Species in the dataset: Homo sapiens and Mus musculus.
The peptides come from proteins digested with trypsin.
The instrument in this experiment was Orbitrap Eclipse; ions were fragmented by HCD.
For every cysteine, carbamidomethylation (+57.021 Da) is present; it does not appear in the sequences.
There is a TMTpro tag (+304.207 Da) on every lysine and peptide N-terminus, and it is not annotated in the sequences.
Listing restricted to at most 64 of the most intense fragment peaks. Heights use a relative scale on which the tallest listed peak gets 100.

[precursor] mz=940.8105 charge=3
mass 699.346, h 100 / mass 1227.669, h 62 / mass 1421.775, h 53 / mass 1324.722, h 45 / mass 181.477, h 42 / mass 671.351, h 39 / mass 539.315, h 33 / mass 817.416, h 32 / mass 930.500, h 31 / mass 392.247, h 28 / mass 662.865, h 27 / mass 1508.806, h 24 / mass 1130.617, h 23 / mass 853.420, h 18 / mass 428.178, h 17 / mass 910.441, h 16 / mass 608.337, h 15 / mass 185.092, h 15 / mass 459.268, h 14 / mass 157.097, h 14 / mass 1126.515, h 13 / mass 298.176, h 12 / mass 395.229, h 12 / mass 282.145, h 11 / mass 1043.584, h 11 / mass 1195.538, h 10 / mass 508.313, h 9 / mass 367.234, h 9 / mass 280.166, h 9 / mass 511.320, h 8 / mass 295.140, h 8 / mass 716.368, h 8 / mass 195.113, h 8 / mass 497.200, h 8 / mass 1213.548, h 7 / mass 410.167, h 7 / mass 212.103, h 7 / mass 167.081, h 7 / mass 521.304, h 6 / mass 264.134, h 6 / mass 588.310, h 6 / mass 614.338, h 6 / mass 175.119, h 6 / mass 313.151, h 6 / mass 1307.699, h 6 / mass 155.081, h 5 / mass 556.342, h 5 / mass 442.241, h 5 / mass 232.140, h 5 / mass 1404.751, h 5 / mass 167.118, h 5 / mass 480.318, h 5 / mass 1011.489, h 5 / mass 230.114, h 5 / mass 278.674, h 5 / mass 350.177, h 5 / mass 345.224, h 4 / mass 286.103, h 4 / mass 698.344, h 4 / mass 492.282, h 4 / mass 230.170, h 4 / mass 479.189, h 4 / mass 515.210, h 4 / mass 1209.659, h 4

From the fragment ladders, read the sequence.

The precursor is at m/z 940.8105, its charge is 3+, and its neutral mass is 2819.410 Da.

We read the y series from the C-terminus, starting from water plus a proton (19.018):
y1 175.119: +156.101 = R
y2 232.140: +57.021 = G
y3 345.224: +113.084 = L/I
y4 459.268: +114.044 = N
y5 588.310: +129.042 = E
y6 716.368: +128.058 = Q
y7 817.416: +101.048 = T
y8 930.500: +113.084 = L/I
y9 1043.584: +113.084 = L/I
y10 1130.617: +87.033 = S
y11 1227.669: +97.052 = P
y12 1324.722: +97.053 = P
y13 1421.775: +97.053 = P
y14 1508.806: +87.031 = S
Spacing between the final y ion and MH+: 1311.61 = an unresolved gap

b-ion ladder, read starting at the N-terminus, from a single proton (1.007):
b1 392.247: +391.240 = S with the terminal +304.21
b2 539.315: +147.068 = F
b3 699.346: +160.031 = C(+57.02)
b5 853.420: +154.074 = possibly G + P
b6 910.441: +57.021 = G
b7 1011.489: +101.048 = T
b8 1126.515: +115.026 = D
b9 1213.548: +87.033 = S

b 1213.548 plus y 1508.806 differs from the neutral mass plus two protons by 99.07 = V

Result: SFC<gap 154.074>GTDSVSPPPSLLTQENLGR, incomplete where a mass is shown. L = Leu or Ile.

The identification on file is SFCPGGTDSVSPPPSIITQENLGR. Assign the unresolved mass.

The gap of 154.074 is PG, calculated 154.074.
The whole peptide comes to 2819.408 Da, against 2819.410 measured.

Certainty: 0.99
Explained peaks:
internal-PG	155.081
internal-SP-CO	157.097
internal-SP-H2O	167.081
internal-PP-CO	167.118
y1	175.119
internal-SP	185.092
internal-PP	195.113
internal-PGG	212.103
internal-TQ	230.114
y2	232.140
internal-SPP-H2O	264.134
internal-PSI-H2O	280.166
internal-SPP	282.145
internal-PSI	298.176
internal-PGGT	313.151
y3	345.224
y6-NH3++	350.177
b1	392.247
internal-PPSI	395.229
internal-PGGTD	428.178
y4-NH3	442.241
y4	459.268
internal-PPPSI	492.282
internal-PPSII	508.313
a2	511.320
internal-PGGTDS	515.210
b2-H2O	521.304
b2	539.315
y5	588.310
y11++	614.338
y12++	662.865
a3	671.351
b3	699.346
y6	716.368
y7	817.416
b5	853.420
b6	910.441
y8	930.500
b7	1011.489
y9	1043.584
b8	1126.515
y10	1130.617
b9-H2O	1195.538
y11-H2O	1209.659
b9	1213.548
y11	1227.669
y12-NH3	1307.699
y12	1324.722
y13-NH3	1404.751
y13	1421.775
y14	1508.806